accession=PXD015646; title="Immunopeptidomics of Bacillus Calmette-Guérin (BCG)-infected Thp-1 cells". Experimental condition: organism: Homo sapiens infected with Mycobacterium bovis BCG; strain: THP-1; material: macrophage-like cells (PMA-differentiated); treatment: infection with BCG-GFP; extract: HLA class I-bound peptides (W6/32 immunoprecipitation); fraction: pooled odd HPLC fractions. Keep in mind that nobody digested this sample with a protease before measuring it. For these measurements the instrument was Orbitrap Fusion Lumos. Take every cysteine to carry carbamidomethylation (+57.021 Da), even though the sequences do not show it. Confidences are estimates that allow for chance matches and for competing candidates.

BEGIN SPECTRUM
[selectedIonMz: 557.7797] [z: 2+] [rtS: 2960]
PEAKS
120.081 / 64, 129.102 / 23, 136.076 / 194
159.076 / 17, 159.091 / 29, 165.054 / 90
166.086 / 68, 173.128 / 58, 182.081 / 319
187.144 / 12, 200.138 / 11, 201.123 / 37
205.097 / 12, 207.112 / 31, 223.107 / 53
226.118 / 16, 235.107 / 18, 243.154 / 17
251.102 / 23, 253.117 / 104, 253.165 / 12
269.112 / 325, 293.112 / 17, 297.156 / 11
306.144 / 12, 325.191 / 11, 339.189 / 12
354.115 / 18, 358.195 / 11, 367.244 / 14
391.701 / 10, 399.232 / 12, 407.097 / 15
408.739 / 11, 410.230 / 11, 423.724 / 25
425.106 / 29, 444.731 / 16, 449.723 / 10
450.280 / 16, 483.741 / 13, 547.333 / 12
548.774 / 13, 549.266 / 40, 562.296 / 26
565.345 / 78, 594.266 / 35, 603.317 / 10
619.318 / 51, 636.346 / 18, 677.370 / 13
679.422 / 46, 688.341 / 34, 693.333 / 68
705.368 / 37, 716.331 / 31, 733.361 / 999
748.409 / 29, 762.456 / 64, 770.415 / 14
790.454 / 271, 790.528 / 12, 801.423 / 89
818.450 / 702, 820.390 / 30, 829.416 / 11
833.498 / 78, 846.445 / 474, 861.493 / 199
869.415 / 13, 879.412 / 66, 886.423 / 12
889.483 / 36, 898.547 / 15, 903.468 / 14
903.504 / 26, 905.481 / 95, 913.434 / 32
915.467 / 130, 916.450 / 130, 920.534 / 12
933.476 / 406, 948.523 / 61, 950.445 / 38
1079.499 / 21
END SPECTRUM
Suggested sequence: LREYGNISY
Confidence in the match: 99%
Calculated mass: 1113.5455 Da
Share of listed intensity explained: 65%
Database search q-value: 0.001
Order not fixed by the main ion series: L1-E3
Peak annotations: 182.081 is y1, 269.112 is y2, 399.232 is b3, 562.296 is b4, 619.318 is b5, 733.361 is b6, 846.445 is b7, 423.724 is b7++, 933.476 is b8, 251.102 is y2-H2O, 253.165 is b2-NH3, 829.416 is b7-NH3, 915.467 is b8-H2O, 916.450 is b8-NH3, 705.368 is a6, 818.450 is a7, 905.481 is a8, 548.774 is parent-H2O++, 549.266 is parent-NH3++, 173.128 is IS-CO internal, 201.123 is IS internal, 293.112 is EY internal, 136.076 is immonium Y
Probable co-eluting peptide: LPRPTPQASF (2+, m/z 557.31): 166.086 is y1, 253.117 is y2, 367.244 is b3, 565.345 is b5, 790.454 is b7, 861.493 is b8, 903.468 is y8, 948.523 is b9